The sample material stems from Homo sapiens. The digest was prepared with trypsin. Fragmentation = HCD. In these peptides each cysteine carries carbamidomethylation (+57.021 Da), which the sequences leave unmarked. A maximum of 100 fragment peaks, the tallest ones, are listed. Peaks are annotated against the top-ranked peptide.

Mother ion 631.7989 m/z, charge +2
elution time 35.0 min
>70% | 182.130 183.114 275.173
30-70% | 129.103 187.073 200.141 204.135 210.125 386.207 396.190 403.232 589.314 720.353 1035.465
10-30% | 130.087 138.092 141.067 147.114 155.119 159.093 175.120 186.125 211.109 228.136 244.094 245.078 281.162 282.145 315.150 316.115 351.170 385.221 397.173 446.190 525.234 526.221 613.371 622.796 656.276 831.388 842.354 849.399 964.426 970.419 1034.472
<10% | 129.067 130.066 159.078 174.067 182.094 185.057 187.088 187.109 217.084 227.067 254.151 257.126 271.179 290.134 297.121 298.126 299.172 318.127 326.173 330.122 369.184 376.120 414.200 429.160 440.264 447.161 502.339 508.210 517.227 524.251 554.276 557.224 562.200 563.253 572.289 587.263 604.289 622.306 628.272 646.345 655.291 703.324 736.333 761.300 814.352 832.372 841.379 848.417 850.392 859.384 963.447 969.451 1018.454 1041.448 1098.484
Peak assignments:
internal-AG 129.067
y1-18 129.103
y1-17 130.087
y1 147.114
internal-AD-28 159.078
imm(W) 159.093
y2-18 186.125
internal-AD 187.073
y2-17 187.109
a2 200.141
y2 204.135
b2-18 210.125
b2-17 211.109
internal-DQ[+0.9840]-28 217.084
b2 228.136
internal-DQ[+0.9840] 245.078
internal-QAG 257.126
a3 271.179
y3 275.173
b3-18 281.162
b3-17 282.145
internal-MW-28 290.134
b3 299.172
internal-WQ 315.150
internal-ADQ[+0.9840] 316.115
internal-MW 318.127
internal-DQ[+0.9840]M 376.120
y4-18 385.221
y4-17 386.207
b4-18 396.190
b4-17 397.173
y4 403.232
b4 414.200
internal-MWQ 446.190
internal-MWQA 517.227
b5-18 525.234
b5-17 526.221
internal-DQ[+0.9840]MW 562.200
y5-17 572.289
y5 589.314
p-18(2+) 622.796
b6-18 656.276
y6-17 703.324
y6 720.353
y7-17 832.372
b7-18 842.354
y7 849.399
y8 964.426
b8-18 970.419
y9 1035.465
b9-18 1041.448
Likeliest peptide: QVADQ[+0.9840]MWQAGK (prob. 98%)
Modifications: deamidation on Q5; Theoretical neutral mass: 1261.5761 Da; Protein's organism: Homo sapiens; Order not shown by the fragments: Q1-V2